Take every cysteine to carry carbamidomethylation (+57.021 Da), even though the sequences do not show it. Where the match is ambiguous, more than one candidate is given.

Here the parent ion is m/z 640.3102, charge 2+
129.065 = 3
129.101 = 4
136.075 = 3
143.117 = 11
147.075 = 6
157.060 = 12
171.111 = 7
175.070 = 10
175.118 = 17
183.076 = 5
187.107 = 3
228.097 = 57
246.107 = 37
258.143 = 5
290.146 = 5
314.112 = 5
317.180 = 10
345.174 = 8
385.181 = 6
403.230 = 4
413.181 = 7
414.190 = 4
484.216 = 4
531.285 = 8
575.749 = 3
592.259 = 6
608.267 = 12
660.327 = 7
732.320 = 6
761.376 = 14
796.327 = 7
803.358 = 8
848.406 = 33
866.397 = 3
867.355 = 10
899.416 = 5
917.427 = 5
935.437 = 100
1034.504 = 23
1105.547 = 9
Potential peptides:
#1 SSAVSSTEQLDR, 99%
Modified residues: none; Chemical formula: C50H86N16O23; Calculated monoisotopic mass: 1278.6052 Da; Precursor error: +0.5 ppm; Cleavages seen: 10 of 11; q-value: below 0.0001; Protein's organism: Caenorhabditis elegans; Neutral mass: 1278.606 Da
Marked peaks: y(1) at 175.12, y(2) at 290.15, y(3) at 403.23, y(4) at 531.29, y(5) at 660.33, y(6) at 761.38, y(7) at 848.41, y(8) at 935.44, y(9) at 1034.50, y(10) at 1105.55, b(2) at 175.07, b(3) at 246.11, b(4) at 345.17, y(8)-H2O at 917.43, b(2)-H2O at 157.06, b(3)-H2O at 228.10, a(2) at 147.08, a(4) at 317.18, internal AV-CO at 143.12, internal AV at 171.11, internal VS at 187.11, internal SAV at 258.14

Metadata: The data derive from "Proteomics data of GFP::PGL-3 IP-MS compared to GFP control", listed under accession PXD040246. The biological source of the sample is Caenorhabditis elegans. Conditions of this sample: material: embryos; treatment: heat stress (26 °C); extract: GFP-Trap immunoprecipitation. The peptides result from digestion with trypsin. The mass spectrometer used was Orbitrap Exploris 480, with HCD as the fragmentation method.